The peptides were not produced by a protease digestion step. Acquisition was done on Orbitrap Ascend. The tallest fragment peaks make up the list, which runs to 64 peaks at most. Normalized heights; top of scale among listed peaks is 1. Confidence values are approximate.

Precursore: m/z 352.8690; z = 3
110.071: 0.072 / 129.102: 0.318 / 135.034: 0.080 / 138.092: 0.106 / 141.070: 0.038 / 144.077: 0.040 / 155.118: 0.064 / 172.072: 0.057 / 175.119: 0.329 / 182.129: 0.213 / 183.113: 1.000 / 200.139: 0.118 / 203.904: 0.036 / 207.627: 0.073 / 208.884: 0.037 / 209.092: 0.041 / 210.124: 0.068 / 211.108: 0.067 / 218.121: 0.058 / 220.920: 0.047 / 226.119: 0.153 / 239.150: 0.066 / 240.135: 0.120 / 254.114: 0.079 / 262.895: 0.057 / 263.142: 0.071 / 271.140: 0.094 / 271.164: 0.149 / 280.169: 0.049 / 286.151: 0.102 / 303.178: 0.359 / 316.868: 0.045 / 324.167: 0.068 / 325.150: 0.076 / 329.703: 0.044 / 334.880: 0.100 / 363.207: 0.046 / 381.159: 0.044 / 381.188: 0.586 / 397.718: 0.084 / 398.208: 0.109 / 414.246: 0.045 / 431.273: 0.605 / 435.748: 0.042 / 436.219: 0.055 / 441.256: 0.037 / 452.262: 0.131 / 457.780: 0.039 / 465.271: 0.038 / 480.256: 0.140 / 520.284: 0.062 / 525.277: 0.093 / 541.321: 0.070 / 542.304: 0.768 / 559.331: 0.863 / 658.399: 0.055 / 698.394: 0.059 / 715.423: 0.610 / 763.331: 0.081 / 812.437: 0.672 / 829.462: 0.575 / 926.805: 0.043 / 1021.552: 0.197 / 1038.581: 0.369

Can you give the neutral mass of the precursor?
The expression (m/z − 1.00728) × 3 evaluates to 1055.585 Da.

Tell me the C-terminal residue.
R = arginine.

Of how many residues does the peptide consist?
Length: 9 residues.

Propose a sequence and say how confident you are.
QVNGVQKQR - confident, 99%

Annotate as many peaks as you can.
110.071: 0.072 ? / 129.102: 0.318 ? / 135.034: 0.080 ? / 138.092: 0.106 ? / 141.070: 0.038 ? / 144.077: 0.040 internal NG-28 / 155.118: 0.064 ? / 172.072: 0.057 internal NG / 175.119: 0.329 y1 / 182.129: 0.213 ? / 183.113: 1.000 ? / 200.139: 0.118 a2 / 203.904: 0.036 ? / 207.627: 0.073 y3-17^2 / 208.884: 0.037 ? / 209.092: 0.041 ? / 210.124: 0.068 b2-18 / 211.108: 0.067 b2-17 / 218.121: 0.058 ? / 220.920: 0.047 ? / 226.119: 0.153 ? / 239.150: 0.066 ? / 240.135: 0.120 ? / 254.114: 0.079 ? / 262.895: 0.057 ? / 263.142: 0.071 ? / 271.140: 0.094 internal VNG / 271.164: 0.149 ? / 280.169: 0.049 y4^2 / 286.151: 0.102 y2-17 / 303.178: 0.359 y2 / 316.868: 0.045 ? / 324.167: 0.068 b3-18 / 325.150: 0.076 b3-17 / 329.703: 0.044 y5^2 / 334.880: 0.100 ? / 363.207: 0.046 ? / 381.159: 0.044 ? / 381.188: 0.586 b4-18 / 397.718: 0.084 ? / 398.208: 0.109 ? / 414.246: 0.045 y3-17 / 431.273: 0.605 y3 / 435.748: 0.042 ? / 436.219: 0.055 ? / 441.256: 0.037 ? / 452.262: 0.131 ? / 457.780: 0.039 ? / 465.271: 0.038 ? / 480.256: 0.140 b5-18 / 520.284: 0.062 ? / 525.277: 0.093 ? / 541.321: 0.070 y4-18 / 542.304: 0.768 y4-17 / 559.331: 0.863 y4 / 658.399: 0.055 y5 / 698.394: 0.059 y6-17 / 715.423: 0.610 y6 / 763.331: 0.081 ? / 812.437: 0.672 y7-17 / 829.462: 0.575 y7 / 926.805: 0.043 ? / 1021.552: 0.197 ? / 1038.581: 0.369 ?

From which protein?
Transcription factor ATOH1 (ATOH1, Q92858), residues 152 to 160.

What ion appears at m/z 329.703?
m/z 329.703 represents y5^2, namely the last 5 residues (VQKQR), charge 2+.